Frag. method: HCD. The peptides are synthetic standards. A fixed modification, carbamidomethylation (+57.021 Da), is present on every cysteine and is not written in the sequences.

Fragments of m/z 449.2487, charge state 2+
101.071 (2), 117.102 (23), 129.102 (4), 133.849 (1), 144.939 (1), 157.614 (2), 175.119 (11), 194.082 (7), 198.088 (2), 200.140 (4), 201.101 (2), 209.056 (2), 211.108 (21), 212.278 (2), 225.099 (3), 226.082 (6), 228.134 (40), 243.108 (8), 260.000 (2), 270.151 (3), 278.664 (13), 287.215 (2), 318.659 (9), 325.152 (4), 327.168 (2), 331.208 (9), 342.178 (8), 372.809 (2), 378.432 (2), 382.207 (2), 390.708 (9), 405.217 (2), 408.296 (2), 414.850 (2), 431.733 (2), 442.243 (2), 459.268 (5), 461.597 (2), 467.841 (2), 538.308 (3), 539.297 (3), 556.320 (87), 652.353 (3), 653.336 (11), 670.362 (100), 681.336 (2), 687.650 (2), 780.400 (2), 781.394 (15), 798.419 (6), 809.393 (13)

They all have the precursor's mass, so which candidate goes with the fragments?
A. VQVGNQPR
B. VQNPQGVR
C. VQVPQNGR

VQNPQGVR, candidate B.

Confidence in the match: 99%
Identified fragments: immonium Q (101.071) | y1 (175.119) | a2 (200.140) | b2-NH3 (211.108) | b2 (228.134) | internal QN (243.108) | y5-NH3(2+) (270.151) | y5(2+) (278.664) | b3-NH3 (325.152) | y6-NH3(2+) (327.168) | y3 (331.208) | b3 (342.178) | internal PQGV (382.207) | y4-NH3 (442.243) | y4 (459.268) | y5-NH3 (539.297) | y5 (556.320) | y6-NH3 (653.336) | y6 (670.362) | y7-NH3 (781.394) | y7 (798.419)